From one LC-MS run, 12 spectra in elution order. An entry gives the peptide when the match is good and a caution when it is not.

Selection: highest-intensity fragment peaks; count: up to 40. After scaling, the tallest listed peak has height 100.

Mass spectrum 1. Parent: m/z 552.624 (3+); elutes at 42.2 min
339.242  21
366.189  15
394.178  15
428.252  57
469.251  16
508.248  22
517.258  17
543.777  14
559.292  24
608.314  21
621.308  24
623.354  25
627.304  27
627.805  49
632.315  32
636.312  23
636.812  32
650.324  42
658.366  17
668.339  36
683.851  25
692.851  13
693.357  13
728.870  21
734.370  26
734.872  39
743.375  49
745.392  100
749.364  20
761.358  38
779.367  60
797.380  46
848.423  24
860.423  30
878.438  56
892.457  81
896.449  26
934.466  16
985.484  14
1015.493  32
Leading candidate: unknown

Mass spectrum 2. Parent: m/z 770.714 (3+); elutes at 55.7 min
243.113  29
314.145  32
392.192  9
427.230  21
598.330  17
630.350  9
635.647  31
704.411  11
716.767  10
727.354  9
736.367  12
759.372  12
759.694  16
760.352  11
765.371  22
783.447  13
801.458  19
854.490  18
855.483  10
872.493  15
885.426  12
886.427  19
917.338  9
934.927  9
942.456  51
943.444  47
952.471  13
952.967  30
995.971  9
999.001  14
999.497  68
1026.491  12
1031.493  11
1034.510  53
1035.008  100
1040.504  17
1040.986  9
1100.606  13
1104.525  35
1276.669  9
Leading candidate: NQALNT(-h2o)DNYGHDLASVQALQR (long shot) / NQALNTD(-h2o)NYGHDLASVQALQR (long shot)
The site of the modification is ambiguous.
Ion assignments, assuming the first: 1035.008 [y19++ isotope]; 1034.510 [y19++]; 942.456 [y17++]; 314.145 [b3]; 243.113 [b2]; 427.230 [b4]; 801.458 [y7]; 854.490 [y8-H2O]; 598.330 [y5-NH3]; 872.493 [y8]; 999.001 [y18++]; 1100.606 [y10]; 783.447 [y7-H2O]; 885.426 [y16++]; 995.971 [b19-NH3++]; 1276.669 [y12-H2O]

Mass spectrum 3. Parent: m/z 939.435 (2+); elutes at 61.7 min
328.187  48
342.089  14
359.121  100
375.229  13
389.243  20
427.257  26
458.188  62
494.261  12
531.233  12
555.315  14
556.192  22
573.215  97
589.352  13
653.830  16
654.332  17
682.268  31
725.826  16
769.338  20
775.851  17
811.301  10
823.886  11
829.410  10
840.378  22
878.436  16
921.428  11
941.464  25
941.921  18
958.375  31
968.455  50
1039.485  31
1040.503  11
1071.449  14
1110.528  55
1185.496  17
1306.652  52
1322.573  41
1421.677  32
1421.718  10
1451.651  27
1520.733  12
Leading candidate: DVIVQDDDVDC(pam)TLVEK selected as M+1 (likely) / DVIVQ(deam)DDDVDC(pam)TLVEK (long shot)
Deamidation and a 13C precursor both add about 1 Da.
Ion assignments, assuming the first: 328.187 [b3]; 1322.573 [y11]; 427.257 [b4]; 878.436 [y7]; 725.826 [y12++]; 555.315 [b5]; 589.352 [y5]; 375.229 [y3]

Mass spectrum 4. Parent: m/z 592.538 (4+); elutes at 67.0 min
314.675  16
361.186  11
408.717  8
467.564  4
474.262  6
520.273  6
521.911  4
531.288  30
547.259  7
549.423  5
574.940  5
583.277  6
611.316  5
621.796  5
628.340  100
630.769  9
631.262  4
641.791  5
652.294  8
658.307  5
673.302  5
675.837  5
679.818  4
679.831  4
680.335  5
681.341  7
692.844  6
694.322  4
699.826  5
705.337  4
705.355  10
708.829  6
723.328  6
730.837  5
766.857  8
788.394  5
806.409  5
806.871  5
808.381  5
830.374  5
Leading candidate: unidentified

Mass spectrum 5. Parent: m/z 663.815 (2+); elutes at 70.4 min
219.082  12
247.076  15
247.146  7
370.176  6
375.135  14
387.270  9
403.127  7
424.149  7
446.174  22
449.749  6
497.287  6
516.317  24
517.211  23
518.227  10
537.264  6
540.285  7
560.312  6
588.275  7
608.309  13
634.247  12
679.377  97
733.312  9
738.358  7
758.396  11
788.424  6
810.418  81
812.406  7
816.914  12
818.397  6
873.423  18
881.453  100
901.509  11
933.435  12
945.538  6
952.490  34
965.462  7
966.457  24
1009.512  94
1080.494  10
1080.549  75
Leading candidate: DMAGAAMYELVR (near certain)
Formula: C56H91N15O18S2 | Backbone bonds with an ion: 8 of 11 | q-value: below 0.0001 | Protein match: V-type proton ATPase catalytic subunit A (ATP6V1A, P38606) | Residues: 33-44 | Residues the ladder does not order: D1-M2, L10-R12
Ion assignments: 881.453 [y7]; 679.377 [y5]; 1009.512 [y9]; 810.418 [y6]; 1080.549 [y10]; 952.490 [y8]; 516.317 [y4]; 517.211 [b6]; 446.174 [b5]; 247.076 [b2]; 375.135 [b4]; 219.082 [a2]; 387.270 [y3]

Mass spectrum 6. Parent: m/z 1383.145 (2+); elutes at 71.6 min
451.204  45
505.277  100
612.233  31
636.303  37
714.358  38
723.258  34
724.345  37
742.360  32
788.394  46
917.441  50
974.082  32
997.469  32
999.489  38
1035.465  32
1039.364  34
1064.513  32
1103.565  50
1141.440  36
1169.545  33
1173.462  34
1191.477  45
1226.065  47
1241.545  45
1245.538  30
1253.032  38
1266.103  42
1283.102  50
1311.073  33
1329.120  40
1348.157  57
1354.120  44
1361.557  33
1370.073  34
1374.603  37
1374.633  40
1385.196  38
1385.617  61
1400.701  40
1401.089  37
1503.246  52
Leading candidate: no confident match

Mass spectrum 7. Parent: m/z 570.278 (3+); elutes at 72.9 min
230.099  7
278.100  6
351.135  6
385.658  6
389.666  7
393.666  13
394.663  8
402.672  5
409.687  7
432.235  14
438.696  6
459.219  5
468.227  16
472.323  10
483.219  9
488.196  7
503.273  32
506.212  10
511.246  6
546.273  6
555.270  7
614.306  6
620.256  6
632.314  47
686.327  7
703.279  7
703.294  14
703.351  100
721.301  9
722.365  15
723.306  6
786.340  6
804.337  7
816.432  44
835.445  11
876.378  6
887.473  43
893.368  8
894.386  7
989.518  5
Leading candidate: C(pam)MLSNTTAIAEAWAR (near certain)
Formula: C72H117N21O23S2 | Backbone bonds with an ion: 9 of 14 | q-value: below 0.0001 | Residues the ladder does not order: C1-S4, W13-R15
Ion assignments: 703.351 [y6]; 632.314 [y5]; 816.432 [y7]; 887.473 [y8]; 503.273 [y4]; 703.294 [b6-H2O]; 432.235 [y3]; 506.212 [b4]; 721.301 [b6]; 686.327 [y6-NH3]; 488.196 [b4-H2O]; 804.337 [b7-H2O]; 614.306 [y5-H2O]; 278.100 [a2]; 620.256 [b5]

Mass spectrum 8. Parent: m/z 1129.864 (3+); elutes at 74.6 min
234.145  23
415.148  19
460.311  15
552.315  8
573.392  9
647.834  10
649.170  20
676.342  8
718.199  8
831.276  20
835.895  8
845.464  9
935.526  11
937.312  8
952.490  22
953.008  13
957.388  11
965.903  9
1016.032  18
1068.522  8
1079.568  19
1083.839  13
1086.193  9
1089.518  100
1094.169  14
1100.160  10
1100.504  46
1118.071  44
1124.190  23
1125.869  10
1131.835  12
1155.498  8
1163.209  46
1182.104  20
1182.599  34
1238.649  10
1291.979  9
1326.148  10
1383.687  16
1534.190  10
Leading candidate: not identified

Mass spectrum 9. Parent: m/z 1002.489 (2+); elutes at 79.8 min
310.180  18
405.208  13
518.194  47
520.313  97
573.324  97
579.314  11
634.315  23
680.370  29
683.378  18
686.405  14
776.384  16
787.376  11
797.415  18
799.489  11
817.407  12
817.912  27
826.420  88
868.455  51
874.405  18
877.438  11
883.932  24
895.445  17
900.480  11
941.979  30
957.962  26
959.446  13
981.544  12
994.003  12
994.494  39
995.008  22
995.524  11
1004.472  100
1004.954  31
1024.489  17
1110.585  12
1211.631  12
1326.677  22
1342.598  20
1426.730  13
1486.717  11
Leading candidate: unidentified

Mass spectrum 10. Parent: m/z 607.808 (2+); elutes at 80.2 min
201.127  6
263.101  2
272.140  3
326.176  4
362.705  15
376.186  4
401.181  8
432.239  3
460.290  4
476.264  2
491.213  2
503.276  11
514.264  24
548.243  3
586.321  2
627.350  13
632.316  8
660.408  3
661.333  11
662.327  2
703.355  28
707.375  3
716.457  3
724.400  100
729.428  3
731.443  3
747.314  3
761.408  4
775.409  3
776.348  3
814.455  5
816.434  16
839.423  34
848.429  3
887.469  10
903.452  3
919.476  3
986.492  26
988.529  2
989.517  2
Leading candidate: DLFDPIIED(-h2o)R (likely) / DLFDPIIE(-h2o)DR (long shot)
The site of the modification is ambiguous.
Protein match: Creatine kinase B-type (CKB, P12277) | Residues: 87-96
Ion assignments, assuming the first: 724.400 [y6]; 839.423 [y7]; 986.492 [y8]; 514.264 [y4]; 362.705 [y6++]; 627.350 [y5]; 401.181 [y3]; 201.127 [a2]; 376.186 [b3]; 272.140 [y2]; 707.375 [y6-NH3]; 263.101 [int FD]; 491.213 [b4]

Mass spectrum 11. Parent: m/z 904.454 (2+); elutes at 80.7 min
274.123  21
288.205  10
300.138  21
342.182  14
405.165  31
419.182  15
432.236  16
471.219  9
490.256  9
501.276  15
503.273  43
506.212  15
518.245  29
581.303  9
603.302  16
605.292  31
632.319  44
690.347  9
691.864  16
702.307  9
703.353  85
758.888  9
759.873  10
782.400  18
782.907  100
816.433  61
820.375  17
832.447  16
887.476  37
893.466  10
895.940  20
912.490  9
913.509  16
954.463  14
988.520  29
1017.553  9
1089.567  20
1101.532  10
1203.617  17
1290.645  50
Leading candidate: VC(pam)MLSNTTAIAEAWAR (near certain)
Formula: C77H126N22O24S2 | Backbone bonds with an ion: 12 of 15 | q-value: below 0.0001 | Residues the ladder does not order: V1-C2, W14-R16
Ion assignments: 703.353 [y6]; 816.433 [y7]; 1290.645 [y12]; 632.319 [y5]; 503.273 [y4]; 887.476 [y8]; 405.165 [b3]; 518.245 [b4]; 988.520 [y9]; 274.123 [b2]; 1089.567 [y10]; 895.940 [parent-NH3++]; 820.375 [b7]; 1203.617 [y11]; 432.236 [y3]; 506.212 [int C(pam)MLS]; 702.307 [b6-NH3]; 758.888 [y14-H2O++]; 490.256 [a4]

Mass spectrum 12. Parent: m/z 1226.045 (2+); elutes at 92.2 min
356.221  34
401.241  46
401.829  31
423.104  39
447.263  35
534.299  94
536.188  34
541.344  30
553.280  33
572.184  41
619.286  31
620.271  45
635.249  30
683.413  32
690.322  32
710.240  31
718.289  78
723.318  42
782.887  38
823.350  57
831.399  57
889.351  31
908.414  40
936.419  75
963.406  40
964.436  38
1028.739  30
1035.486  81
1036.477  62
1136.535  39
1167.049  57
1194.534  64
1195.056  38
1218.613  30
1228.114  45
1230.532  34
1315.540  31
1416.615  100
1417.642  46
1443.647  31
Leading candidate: LVTSPC(triox)C(pam)IVTSTYGWTANMER (long shot)
Ion assignments: 1416.615 [y12]; 1035.486 [b9]; 936.419 [b8]; 401.241 [b4]; 423.104 [int PC(triox)C(pam)]; 1136.535 [b10]; 964.436 [y8]; 536.188 [int PC(triox)C(pam)I]

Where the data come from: The sample derives from Homo sapiens. Conditions of this sample: material: cerebral cortex; clinical group: chronic traumatic encephalopathy; extract: sarkosyl-insoluble fraction. The enzyme used for digestion was trypsin. The mass spectrometer used for acquisition was timsTOF Pro.